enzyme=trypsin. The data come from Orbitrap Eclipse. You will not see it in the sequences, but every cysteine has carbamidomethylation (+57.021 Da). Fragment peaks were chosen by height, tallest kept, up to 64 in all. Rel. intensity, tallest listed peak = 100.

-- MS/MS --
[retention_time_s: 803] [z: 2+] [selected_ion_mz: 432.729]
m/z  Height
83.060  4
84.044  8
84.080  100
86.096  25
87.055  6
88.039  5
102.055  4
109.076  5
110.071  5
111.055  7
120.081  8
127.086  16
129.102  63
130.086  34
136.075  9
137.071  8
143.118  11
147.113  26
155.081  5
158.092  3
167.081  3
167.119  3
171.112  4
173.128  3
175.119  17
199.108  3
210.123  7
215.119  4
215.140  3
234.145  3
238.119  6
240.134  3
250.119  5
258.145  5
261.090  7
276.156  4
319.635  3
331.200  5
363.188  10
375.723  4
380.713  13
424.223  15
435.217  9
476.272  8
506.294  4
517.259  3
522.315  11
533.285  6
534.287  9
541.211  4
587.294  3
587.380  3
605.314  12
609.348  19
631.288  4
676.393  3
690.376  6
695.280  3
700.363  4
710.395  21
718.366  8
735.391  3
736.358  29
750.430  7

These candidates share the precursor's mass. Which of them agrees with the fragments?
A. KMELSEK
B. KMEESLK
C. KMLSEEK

Best fit: A
Number of matched b and y ions: 6 for A, 4 for B and 4 for C.

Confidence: 99%
Fragment ions: y1 (147.113), y2 (276.156), y3 (363.188), y4 (476.272), y5 (605.314), y6 (736.358), y1-H2O (129.102), y1-NH3 (130.086), y2-H2O (258.145), immonium E-H2O (84.044), immonium K-NH3 (84.080), immonium L/I (86.096), immonium E (102.055)